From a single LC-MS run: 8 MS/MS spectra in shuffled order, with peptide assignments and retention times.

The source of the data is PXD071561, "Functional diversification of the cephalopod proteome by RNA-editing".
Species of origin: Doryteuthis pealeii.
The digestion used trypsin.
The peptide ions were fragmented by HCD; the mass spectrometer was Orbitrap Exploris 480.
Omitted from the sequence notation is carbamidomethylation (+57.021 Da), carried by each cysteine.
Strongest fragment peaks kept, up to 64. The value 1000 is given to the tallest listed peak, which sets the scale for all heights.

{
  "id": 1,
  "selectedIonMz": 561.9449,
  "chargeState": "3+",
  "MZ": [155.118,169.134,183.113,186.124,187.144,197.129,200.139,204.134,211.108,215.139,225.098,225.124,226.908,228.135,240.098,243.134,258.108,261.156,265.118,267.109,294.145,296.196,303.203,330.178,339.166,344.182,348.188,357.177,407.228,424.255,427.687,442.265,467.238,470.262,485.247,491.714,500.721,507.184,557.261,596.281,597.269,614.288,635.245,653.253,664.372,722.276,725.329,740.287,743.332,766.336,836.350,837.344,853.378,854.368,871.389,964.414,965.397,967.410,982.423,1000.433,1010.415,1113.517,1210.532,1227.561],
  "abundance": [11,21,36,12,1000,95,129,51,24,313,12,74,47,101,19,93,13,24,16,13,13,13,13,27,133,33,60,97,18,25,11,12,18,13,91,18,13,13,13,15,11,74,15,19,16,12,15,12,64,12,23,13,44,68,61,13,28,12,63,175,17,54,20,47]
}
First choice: TIELNIEQEEHSNK, probability 99%
Labelled peaks:
261.156: y2
348.188: y3
485.247: y4
614.288: y5
743.332: y6
871.389: y7
1000.433: y8
500.721: y8++
1113.517: y9
557.261: y9++
1227.561: y10
215.139: b2
344.182: b3
330.178: y3-H2O
467.238: y4-H2O
596.281: y5-H2O
597.269: y5-NH3
853.378: y7-H2O
854.368: y7-NH3
427.687: y7-NH3++
982.423: y8-H2O
491.714: y8-H2O++
1210.532: y10-NH3
197.129: b2-H2O
187.144: a2
200.139: int. LN-CO
225.098: int. HS
225.124: int. IE-H2O
228.135: int. LN
240.098: int. EQ-H2O
243.134: int. IE
258.108: int. EQ
267.109: int. EH
339.166: int. ELN-H2O
357.177: int. ELN
470.262: int. IELN
Elution time: 42.7 minutes

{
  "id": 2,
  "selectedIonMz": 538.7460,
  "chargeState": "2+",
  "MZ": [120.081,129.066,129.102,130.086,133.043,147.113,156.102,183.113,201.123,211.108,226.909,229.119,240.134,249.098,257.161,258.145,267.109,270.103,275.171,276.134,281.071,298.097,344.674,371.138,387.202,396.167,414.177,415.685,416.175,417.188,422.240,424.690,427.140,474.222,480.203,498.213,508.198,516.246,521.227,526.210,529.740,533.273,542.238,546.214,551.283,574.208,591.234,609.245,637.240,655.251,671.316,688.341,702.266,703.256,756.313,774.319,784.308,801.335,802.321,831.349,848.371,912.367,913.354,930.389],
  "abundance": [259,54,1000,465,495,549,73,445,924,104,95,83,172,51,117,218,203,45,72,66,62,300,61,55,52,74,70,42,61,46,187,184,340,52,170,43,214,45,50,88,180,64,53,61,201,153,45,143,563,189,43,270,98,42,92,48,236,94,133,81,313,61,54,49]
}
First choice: EVCHEFQK, probability 99%
Labelled peaks:
147.113: y1
275.171: y2
422.240: y3
551.283: y4
688.341: y5
344.674: y5++
848.371: y6
424.690: y6++
474.222: y7++
229.119: b2
526.210: b4
655.251: b5
802.321: b6
129.102: y1-H2O
130.086: y1-NH3
257.161: y2-H2O
258.145: y2-NH3
533.273: y4-H2O
671.316: y5-NH3
831.349: y6-NH3
415.685: y6-H2O++
416.175: y6-NH3++
211.108: b2-H2O
371.138: b3-H2O
508.198: b4-H2O
637.240: b5-H2O
784.308: b6-H2O
912.367: b7-H2O
913.354: b7-NH3
201.123: a2
498.213: a4
529.740: prec-H2O++
249.098: int. HE-H2O
267.109: int. HE
270.103: int. CH-CO
276.134: int. FQ
298.097: int. CH
396.167: int. HEF-H2O
414.177: int. HEF
427.140: int. CHE
542.238: int. HEFQ
574.208: int. CHEF
120.081: immonium F
133.043: immonium C(cam)
Elution time: 13.8 minutes

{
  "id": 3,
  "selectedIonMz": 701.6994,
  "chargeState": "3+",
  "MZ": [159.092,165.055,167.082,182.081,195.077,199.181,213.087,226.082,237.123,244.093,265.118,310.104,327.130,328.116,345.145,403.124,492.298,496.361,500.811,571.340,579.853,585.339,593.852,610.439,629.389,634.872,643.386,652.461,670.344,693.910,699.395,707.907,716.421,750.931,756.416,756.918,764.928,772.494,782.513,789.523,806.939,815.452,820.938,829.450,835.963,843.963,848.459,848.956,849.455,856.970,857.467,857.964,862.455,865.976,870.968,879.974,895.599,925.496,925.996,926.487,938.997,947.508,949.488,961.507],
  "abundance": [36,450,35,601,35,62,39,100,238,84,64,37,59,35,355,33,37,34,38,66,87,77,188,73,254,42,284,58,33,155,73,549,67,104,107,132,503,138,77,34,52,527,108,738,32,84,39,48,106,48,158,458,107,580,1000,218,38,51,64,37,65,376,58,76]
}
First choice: LILRRHPGGWVENETYY, probability 99%
Labelled peaks:
182.081: y1
345.145: y2
496.361: b4
652.461: b5
789.523: b6
500.811: b9++
593.852: b10++
643.386: b11++
707.907: b12++
764.928: b13++
829.450: b14++
879.974: b15++
961.507: b16++
772.494: b6-NH3
492.298: b9-NH3++
585.339: b10-NH3++
634.872: b11-NH3++
699.395: b12-NH3++
756.416: b13-NH3++
820.938: b14-NH3++
870.968: b15-H2O++
199.181: a2
226.082: int. EN-H2O
237.123: int. TY-CO
244.093: int. EN
265.118: int. TY
159.092: immonium W
756.918: b13-NH3++ isotope
Elution time: 50.9 minutes

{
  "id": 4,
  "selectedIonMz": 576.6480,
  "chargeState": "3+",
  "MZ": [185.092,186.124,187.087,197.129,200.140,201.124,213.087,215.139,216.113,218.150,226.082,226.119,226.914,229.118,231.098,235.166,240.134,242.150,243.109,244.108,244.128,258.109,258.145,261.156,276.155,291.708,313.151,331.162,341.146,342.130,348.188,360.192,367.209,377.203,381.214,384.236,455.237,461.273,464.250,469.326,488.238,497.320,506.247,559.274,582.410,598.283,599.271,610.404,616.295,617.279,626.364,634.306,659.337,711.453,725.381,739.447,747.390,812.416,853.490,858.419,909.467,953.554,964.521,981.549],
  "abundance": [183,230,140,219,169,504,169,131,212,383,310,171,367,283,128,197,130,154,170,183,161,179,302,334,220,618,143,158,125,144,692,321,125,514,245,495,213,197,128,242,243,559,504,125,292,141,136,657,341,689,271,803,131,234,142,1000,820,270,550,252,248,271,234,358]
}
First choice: LNRLLENQLQETEK, probability 99%
Labelled peaks:
276.155: y2
377.203: y3
506.247: y4
634.306: y5
747.390: y6
384.236: b3
497.320: b4
610.404: b5
739.447: b6
853.490: b7
981.549: b8
258.145: y2-H2O
488.238: y4-H2O
616.295: y5-H2O
617.279: y5-NH3
858.419: y7-NH3
367.209: b3-NH3
964.521: b8-NH3
200.140: a2
469.326: a4
582.410: a5
711.453: a6
953.554: a8
213.087: int. ET-H2O
231.098: int. ET
242.150: int. QL
243.109: int. NQ
258.109: int. QE
Elution time: 45.0 minutes

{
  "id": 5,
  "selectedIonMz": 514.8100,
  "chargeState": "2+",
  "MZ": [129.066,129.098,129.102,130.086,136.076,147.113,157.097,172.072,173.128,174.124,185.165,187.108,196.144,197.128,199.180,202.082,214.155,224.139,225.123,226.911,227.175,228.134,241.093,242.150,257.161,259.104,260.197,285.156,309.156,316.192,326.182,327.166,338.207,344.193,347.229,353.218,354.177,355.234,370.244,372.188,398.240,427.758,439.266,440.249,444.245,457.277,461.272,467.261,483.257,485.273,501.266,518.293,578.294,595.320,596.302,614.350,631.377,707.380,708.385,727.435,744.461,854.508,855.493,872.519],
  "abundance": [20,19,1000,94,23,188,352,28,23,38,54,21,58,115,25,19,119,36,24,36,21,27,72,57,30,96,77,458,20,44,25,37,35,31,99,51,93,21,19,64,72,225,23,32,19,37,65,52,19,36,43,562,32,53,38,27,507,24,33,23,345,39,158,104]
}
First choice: GVQLLGNSIK, probability 99%
Labelled peaks:
147.113: y1
260.197: y2
347.229: y3
461.272: y4
518.293: y5
631.377: y6
316.192: y6++
744.461: y7
872.519: y8
157.097: b2
285.156: b3
398.240: b4
130.086: y1-NH3
444.245: y4-NH3
501.266: y5-NH3
614.350: y6-NH3
727.435: y7-NH3
854.508: y8-H2O
855.493: y8-NH3
427.758: y8-H2O++
129.102: a2
257.161: a3
370.244: a4
172.072: int. GN
199.180: int. LL-CO
202.082: int. NS
214.155: int. QL-CO
227.175: int. LL
228.134: int. VQ
241.093: int. GNS-H2O
242.150: int. QL
259.104: int. GNS
355.234: int. QLL
372.188: int. LGNS
Elution time: 49.1 minutes

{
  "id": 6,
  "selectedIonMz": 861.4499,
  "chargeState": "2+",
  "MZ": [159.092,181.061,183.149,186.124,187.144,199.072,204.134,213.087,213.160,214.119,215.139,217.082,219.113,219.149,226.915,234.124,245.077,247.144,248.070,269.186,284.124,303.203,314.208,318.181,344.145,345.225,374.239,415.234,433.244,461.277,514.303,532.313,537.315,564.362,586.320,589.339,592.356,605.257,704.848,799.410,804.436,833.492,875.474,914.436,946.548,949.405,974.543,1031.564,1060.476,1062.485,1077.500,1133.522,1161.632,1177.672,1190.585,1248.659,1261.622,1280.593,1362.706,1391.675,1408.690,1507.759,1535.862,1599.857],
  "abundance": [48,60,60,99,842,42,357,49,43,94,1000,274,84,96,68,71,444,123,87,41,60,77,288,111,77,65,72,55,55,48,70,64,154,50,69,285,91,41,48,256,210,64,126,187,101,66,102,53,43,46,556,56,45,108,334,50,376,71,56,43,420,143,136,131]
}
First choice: TLVFAIYDFDRFSK, probability 99%
Labelled peaks:
537.315: y4
799.410: y6
914.436: y7
1077.500: y8
1190.585: y9
1261.622: y10
1408.690: y11
704.848: y11++
1507.759: y12
215.139: b2
314.208: b3
461.277: b4
532.313: b5
1060.476: y8-NH3
1391.675: y11-NH3
514.303: b5-H2O
187.144: a2
213.160: int. LV
219.113: int. FA
219.149: int. VF-CO
247.144: int. VF
318.181: int. VFA
Elution time: 71.1 minutes

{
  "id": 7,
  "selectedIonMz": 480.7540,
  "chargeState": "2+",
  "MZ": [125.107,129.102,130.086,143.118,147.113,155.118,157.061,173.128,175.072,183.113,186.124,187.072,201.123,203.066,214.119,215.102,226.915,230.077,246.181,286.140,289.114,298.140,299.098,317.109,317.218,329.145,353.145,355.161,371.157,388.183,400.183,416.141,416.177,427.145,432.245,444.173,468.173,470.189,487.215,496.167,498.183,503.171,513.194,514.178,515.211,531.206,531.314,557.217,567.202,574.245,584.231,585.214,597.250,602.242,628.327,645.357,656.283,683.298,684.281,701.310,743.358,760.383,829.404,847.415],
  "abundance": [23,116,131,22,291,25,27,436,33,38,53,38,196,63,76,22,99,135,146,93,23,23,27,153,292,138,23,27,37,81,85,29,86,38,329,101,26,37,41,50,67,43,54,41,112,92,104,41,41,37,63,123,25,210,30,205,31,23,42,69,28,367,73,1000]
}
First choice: ISDNVDAVK, probability 99%
Labelled peaks:
147.113: y1
246.181: y2
317.218: y3
432.245: y4
531.314: y5
645.357: y6
760.383: y7
847.415: y8
201.123: b2
129.102: y1-H2O
130.086: y1-NH3
628.327: y6-NH3
743.358: y7-NH3
829.404: y8-H2O
183.113: b2-H2O
298.140: b3-H2O
173.128: a2
175.072: int. SD-CO
186.124: int. NV-CO
187.072: int. DA
203.066: int. SD
214.119: int. NV
215.102: int. VD
230.077: int. DN
286.140: int. VDA
299.098: int. SDN-H2O
317.109: int. SDN
329.145: int. DNV
400.183: int. NVDA
416.177: int. SDNV
444.173: int. DNVD
Elution time: 24.1 minutes

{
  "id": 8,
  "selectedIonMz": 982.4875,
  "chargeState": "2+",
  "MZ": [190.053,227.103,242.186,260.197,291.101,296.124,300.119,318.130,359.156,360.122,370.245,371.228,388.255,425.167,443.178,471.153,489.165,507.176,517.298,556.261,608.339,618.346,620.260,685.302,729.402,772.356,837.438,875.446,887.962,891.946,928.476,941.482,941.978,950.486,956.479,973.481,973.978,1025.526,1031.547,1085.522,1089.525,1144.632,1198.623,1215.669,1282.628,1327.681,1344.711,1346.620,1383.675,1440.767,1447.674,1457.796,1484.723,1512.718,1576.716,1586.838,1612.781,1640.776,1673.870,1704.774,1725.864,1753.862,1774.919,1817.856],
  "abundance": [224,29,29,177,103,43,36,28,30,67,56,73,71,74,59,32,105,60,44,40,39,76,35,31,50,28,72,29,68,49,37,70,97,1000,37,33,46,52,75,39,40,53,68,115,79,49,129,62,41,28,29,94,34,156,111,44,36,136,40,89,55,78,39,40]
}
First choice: (+42.01)-M(+15.99)TSELEALRQETEQLK, probability 99%
Labelled peaks:
260.197: y2
388.255: y3
517.298: y4
618.346: y5
875.446: y7
1031.547: y8
1144.632: y9
1215.669: y10
608.339: y10++
1344.711: y11
1457.796: y12
729.402: y12++
1586.838: y13
1673.870: y14
837.438: y14++
1774.919: y15
887.962: y15++
190.053: b1
291.101: b2
507.176: b4
620.260: b5
1089.525: b9
1346.620: b11
1447.674: b12
1576.716: b13
1704.774: b14
1817.856: b15
242.186: y2-H2O
370.245: y3-H2O
371.228: y3-NH3
1327.681: y11-NH3
1440.767: y12-NH3
227.103: b2-CH4SO
360.122: b3-H2O
443.178: b4-CH4SO
489.165: b4-H2O
556.261: b5-CH4SO
685.302: b6-CH4SO
1025.526: b9-CH4SO
1282.628: b11-CH4SO
1383.675: b12-CH4SO
1512.718: b13-CH4SO
1640.776: b14-CH4SO
1753.862: b15-CH4SO
950.486: prec-CH4SO++
973.481: prec-H2O++
973.978: prec-NH3++
300.119: int. TSE-H2O
318.130: int. TSE
359.156: int. QET
Elution time: 66.4 minutes